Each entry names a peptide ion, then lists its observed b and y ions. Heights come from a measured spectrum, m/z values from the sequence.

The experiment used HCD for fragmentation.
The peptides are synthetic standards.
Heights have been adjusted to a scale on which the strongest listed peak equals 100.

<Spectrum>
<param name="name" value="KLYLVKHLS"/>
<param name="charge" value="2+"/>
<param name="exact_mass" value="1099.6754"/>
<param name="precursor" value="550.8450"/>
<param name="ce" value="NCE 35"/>
<mz>356.193 110.071 859.504 242.186 498.324 219.134 583.356 484.288 617.402 696.440 972.588 106.050 405.250 441.782 518.334 430.255 745.497 486.797 882.556 348.724</mz>
<ab>100 50 45 40 37 30 27 26 21 20 18 17 17 15 13 11 9 5 5 2</ab>
<assignment>"y3" "imm H" "y7" "b2" "b8^2" "y2" "y5" "y4" "b5" "y6" "y8" "y1" "b3" "b7^2" "b4" "y7^2" "b6" "y8^2" "b7" "y6^2"</assignment>
</Spectrum>

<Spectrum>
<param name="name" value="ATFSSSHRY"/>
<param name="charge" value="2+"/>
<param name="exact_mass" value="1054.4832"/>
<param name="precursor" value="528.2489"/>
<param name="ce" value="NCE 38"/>
<mz>182.081 736.337 883.406 649.305 173.092 562.273 338.182 368.672 442.206</mz>
<ab>100 94 52 37 25 25 23 18 17</ab>
<assignment>"y1" "y6" "y7" "y5" "b2" "y4" "y2" "y6^2" "y7^2"</assignment>
</Spectrum>

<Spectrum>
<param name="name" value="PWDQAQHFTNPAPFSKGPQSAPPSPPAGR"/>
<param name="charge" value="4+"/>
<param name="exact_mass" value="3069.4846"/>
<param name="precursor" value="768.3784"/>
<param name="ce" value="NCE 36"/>
<mz>778.421 681.368 497.283 1218.623 389.714 284.139 1161.601 839.439 936.490 399.166 613.273 726.321 432.193 849.458 584.315 341.188 1225.538 863.379 249.145 400.230 175.119 527.225 661.799 673.862 1111.496 598.262 556.251 1010.448 505.728 923.484 1433.750 717.378 1677.871 1393.628 1346.718 1064.548 232.140 819.378 303.178 1580.818 782.398 790.913 874.958</mz>
<ab>100 44 38 33 27 23 20 19 18 16 15 13 13 12 12 11 10 10 10 9 8 6 6 6 6 6 6 5 5 5 4 3 3 3 3 3 3 2 2 2 1 1 1</ab>
<assignment>"y8" "y7" "y5" "y13" "y8^2" "b2" "y12" "y17^2" "y10" "b3" "b10^2" "b6" "b7^2" "y9" "y6" "y7^2" "b10" "b7" "y5^2" "y4" "y1" "b4" "b11^2" "y14^2" "b9" "b5" "b9^2" "b8" "b8^2" "y19^2" "y15" "y15^2" "y17" "b12" "y14" "y11" "y2" "b14^2" "y3" "y16" "y23^3" "y16^2" "y18^2"</assignment>
</Spectrum>

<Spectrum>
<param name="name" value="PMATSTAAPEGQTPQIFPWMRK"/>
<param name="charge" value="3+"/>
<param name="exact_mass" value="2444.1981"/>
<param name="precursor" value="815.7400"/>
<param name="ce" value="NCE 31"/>
<mz>1202.650 717.386 864.455 857.940 601.829 229.101 300.138 731.339 977.539 401.185 893.459 1109.060 979.501 660.302 1303.698 359.197 147.113 1105.598 1714.873 928.977 652.353 1023.017 303.214 620.334 744.893 488.217 1243.562 432.731</mz>
<ab>100 89 76 51 50 49 46 43 34 25 22 20 19 19 17 15 14 14 13 12 12 11 11 10 9 8 8 6</ab>
<assignment>"y9" "y5" "y6" "y14^2" "y9^2" "b2" "b3" "b8" "y7" "b4" "y15^2" "y20^2" "y17^2" "b7" "y10" "y5^2" "y1" "y8" "y14" "y16^2" "y10^2" "y18^2" "y2" "y4" "y12^2" "b5" "b13" "y6^2"</assignment>
</Spectrum>

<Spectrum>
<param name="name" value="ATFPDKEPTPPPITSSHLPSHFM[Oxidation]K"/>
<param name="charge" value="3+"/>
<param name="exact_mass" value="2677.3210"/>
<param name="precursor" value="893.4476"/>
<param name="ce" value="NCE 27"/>
<mz>846.432 762.360 945.483 987.478 789.378 958.991 875.444 1180.091 797.906 1010.004 441.217 1497.752 1287.615 294.148 1186.567 644.311 749.380 1012.503 660.335 1594.805 1099.535 506.755 896.956 1193.097 542.769 591.295 1131.565 173.092 1181.584 578.276 1084.531 886.430 593.787 1074.051 1119.563 696.364 1391.721 746.888 1051.034 532.240 639.822 320.160</mz>
<ab>100 46 44 38 37 24 17 17 16 11 9 9 8 8 7 7 7 7 7 7 6 5 5 5 5 5 4 4 4 3 3 3 3 3 3 3 3 3 2 2 2 2</ab>
<assignment>"y15^2" "y6" "y17^2" "b9" "b7" "b18^2" "y7" "y21^2" "y14^2" "y18^2" "y3" "y13" "y11" "y2" "y10" "y11^2" "y13^2" "y8" "b6" "y14" "y9" "y8^2" "y16^2" "b22^2" "b10^2" "b11^2" "y20^2" "b2" "b11" "y4" "b10" "b8" "y10^2" "y19^2" "b21^2" "b13^2" "b13" "b14^2" "b20^2" "b5" "b12^2" "b3"</assignment>
</Spectrum>

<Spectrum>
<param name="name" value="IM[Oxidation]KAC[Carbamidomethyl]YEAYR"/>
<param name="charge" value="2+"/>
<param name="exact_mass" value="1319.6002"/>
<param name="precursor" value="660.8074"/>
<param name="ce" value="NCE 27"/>
<mz>1060.488 932.393 530.748 861.356 604.265 261.127 460.259 701.325 409.219 175.119 620.289 389.222 538.262 338.182</mz>
<ab>100 93 90 72 65 44 16 14 13 13 13 7 5 4</ab>
<assignment>"y8" "y7" "y8^2" "y6" "y9^2" "b2" "b4" "y5" "y3" "y1" "b5" "b3" "y4" "y2"</assignment>
</Spectrum>

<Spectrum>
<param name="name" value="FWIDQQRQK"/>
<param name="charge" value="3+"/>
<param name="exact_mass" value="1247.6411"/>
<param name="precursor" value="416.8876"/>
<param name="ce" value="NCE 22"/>
<mz>458.254 551.294 334.155 401.712 344.198 802.417 687.390 147.113 559.331 431.272 447.239 562.266 275.171 915.501 487.746</mz>
<ab>100 48 13 10 6 2 1 1 1 1 1 1 1 1 1</ab>
<assignment>"y7^2" "y8^2" "b2" "y6^2" "y5^2" "y6" "y5" "y1" "y4" "y3" "b3" "b4" "y2" "y7" "b7^2"</assignment>
</Spectrum>

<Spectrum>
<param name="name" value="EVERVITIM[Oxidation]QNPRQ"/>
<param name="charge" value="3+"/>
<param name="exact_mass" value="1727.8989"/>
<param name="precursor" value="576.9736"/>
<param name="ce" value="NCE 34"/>
<mz>400.230 642.332 514.262 514.273 789.367 827.462 726.414 940.546 147.076 613.330 750.901 395.187 1003.499 902.451 544.294 1087.582 200.619 303.178 229.118 800.435 414.235 451.729 686.380 307.169 791.922 257.635 257.640 1215.640 1215.651</mz>
<ab>100 77 64 64 48 47 28 26 21 17 17 10 8 7 7 6 5 5 5 4 3 3 3 2 2 2 2 1 1</ab>
<assignment>"y3" "y5" "b4" "y4" "y6" "b7" "b6" "b8" "y1" "b5" "y12^2" "y6^2" "y8" "y7" "b9^2" "b9" "y3^2" "y2" "b2" "y13^2" "b7^2" "y7^2" "y11^2" "b5^2" "b13^2" "b4^2" "y4^2" "b10" "y10"</assignment>
</Spectrum>